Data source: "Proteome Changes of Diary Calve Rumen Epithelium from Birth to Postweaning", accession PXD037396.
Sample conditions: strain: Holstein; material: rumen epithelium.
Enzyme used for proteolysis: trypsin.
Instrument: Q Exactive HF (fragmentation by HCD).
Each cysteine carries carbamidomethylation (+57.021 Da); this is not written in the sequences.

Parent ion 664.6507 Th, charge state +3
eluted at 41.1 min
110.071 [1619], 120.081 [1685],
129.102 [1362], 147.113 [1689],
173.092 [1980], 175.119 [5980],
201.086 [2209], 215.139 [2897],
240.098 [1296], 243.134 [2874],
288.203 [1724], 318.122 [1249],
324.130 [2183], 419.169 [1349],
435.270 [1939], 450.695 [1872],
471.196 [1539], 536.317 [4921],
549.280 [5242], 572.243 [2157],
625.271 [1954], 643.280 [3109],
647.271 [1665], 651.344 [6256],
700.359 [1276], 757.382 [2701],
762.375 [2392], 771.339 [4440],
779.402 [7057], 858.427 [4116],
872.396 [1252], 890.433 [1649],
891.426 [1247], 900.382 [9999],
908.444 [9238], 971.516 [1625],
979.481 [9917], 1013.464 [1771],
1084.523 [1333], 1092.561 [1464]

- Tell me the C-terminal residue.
  R, arginine.

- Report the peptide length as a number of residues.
  Its length is 17 residues.

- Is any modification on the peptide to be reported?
  Modifications to report: none.

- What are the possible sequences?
  1. GEHFTAQELAEQDTFLR - high

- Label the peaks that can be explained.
  b8 900.38
y8 979.48
y7 908.44
y6 779.40
y5 651.34
y1 175.12
y4 536.32
b7 771.34
b6 643.28
int(EL-CO) 215.14
int(EL) 243.13
y6-NH3 762.38
int(AE) 201.09
b3 324.13
b5 572.24
int(TA) 173.09
b6-H2O 625.27
y3 435.27
b8²⁺ 450.70
b9 1013.46
y2 288.20
imm F 120.08
y7-H2O 890.43
imm H 110.07
b4 471.20
y9 1092.56
y7-NH3 891.43

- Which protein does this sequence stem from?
  Uridylate-specific endoribonuclease (ENDOU, A6QLQ8), residues 218 to 234.

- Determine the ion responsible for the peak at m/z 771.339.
  Identity of m/z 771.339: b7 - the first 7 residues (GEHFTAQ), charge 1+.